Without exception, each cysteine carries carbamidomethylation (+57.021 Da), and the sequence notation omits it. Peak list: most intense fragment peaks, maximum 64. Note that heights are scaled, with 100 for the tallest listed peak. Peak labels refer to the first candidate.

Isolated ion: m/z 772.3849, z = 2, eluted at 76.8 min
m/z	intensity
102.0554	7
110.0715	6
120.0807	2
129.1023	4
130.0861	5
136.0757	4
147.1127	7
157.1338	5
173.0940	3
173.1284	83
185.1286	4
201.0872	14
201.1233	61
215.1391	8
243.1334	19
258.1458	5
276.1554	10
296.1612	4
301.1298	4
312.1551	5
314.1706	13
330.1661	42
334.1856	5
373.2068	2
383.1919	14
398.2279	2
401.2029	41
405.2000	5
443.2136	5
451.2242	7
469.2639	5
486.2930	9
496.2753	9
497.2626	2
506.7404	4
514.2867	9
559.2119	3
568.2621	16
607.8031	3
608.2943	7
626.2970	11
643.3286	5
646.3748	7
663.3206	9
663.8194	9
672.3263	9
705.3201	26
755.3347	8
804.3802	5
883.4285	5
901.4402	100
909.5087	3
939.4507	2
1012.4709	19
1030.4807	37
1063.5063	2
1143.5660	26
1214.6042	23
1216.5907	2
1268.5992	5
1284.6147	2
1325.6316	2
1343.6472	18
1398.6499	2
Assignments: {"147.11": "y1", "276.16": "y2", "405.20": "y3", "568.26": "y4", "705.32": "y5", "804.38": "y6", "901.44": "y7", "451.22": "y7++", "1030.48": "y8", "1143.57": "y9", "1214.60": "y10", "607.80": "y10++", "1343.65": "y11", "672.33": "y11++", "201.12": "b2", "330.17": "b3", "401.20": "b4", "514.29": "b5", "643.33": "b6", "129.10": "y1-H2O", "130.09": "y1-NH3", "258.15": "y2-H2O", "883.43": "y7-H2O", "1012.47": "y8-H2O", "506.74": "y8-H2O++", "1325.63": "y11-H2O", "663.32": "y11-H2O++", "663.82": "y11-NH3++", "312.16": "b3-H2O", "383.19": "b4-H2O", "496.28": "b5-H2O", "173.13": "a2", "373.21": "a4", "486.29": "a5", "157.13": "int(AL-CO)", "185.13": "int(AL)", "201.09": "int(EA)", "215.14": "int(LE-CO)", "243.13": "int(LE)", "296.16": "int(LEA-H2O)", "301.13": "int(HY)", "314.17": "int(LEA)", "334.19": "int(PVH)", "443.21": "int(EALE)", "559.21": "int(HYEE)", "626.30": "int(PVHYE)", "755.33": "int(PVHYEE)", "102.06": "imm. E", "110.07": "imm. H", "136.08": "imm. Y"}
Likeliest peptide: SLEALEPVHYEEK (prob. 0.99)
Molecular formula: C69H106N16O24
Theoretical neutral mass: 1542.7566 Da
Explained intensity: 94%
Backbone bonds with an ion: 11 of 12
Protein match: Amine oxidase [flavin-containing] B (MAOB, P27338)
Location: 374-386
Neutral mass: 1542.755 Da
Stretches of unproven order: S1-L2

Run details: The sample was prepared from Homo sapiens. Fragment ions were generated by HCD.